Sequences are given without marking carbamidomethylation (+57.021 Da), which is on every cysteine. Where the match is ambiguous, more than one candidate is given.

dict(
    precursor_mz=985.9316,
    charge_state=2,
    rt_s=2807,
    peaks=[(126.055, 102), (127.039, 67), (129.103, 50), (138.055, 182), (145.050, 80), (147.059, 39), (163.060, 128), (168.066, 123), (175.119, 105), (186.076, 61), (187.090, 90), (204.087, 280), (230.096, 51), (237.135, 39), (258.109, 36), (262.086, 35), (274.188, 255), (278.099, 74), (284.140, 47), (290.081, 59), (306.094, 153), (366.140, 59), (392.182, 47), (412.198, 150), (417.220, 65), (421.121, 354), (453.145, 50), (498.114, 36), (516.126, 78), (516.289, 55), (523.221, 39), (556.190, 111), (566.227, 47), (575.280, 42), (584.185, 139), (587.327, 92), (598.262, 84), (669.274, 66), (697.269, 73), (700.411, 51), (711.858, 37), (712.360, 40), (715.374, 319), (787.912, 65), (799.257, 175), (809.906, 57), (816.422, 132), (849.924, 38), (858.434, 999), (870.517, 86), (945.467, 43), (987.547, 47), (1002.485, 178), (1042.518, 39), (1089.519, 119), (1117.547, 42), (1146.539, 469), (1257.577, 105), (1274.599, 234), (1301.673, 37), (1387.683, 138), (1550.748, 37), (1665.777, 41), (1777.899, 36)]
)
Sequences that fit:
#1 (+43.01)-MMDYLQGSGETPQTDVR: 0.99
Mods: carbamylation on the N-terminus | Mass error: -1.2 ppm | Intensity explained: 45% | Cleavages seen: 12 of 16 | Protein: Neutral alpha-glucosidase AB (GANAB, Q14697) | Order not shown by the fragments: M1-M2, P12-D15
Peak labels:
y1: 175.12
y2: 274.19
y6: 715.37
y7: 816.42
y8: 945.47
y9: 1002.49
y10: 1089.52
y11: 1146.54
y12: 1274.60
y13: 1387.68
y14: 1550.75
y15: 1665.78
b2: 306.09
b3: 421.12
b4: 584.19
b5: 697.27
y12-NH3: 1257.58
a1: 147.06
a2: 278.10
a4: 556.19
a5: 669.27
int(DYL): 392.18
int(MDYL): 523.22

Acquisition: The material is from Homo sapiens. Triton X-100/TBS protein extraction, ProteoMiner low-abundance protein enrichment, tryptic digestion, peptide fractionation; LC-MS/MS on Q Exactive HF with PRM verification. Sample conditions: material: bladder tissue; method: LC-MS/MS, Q Exactive HF. Proteins were cut into peptides with trypsin. Which fragmentation method? HCD.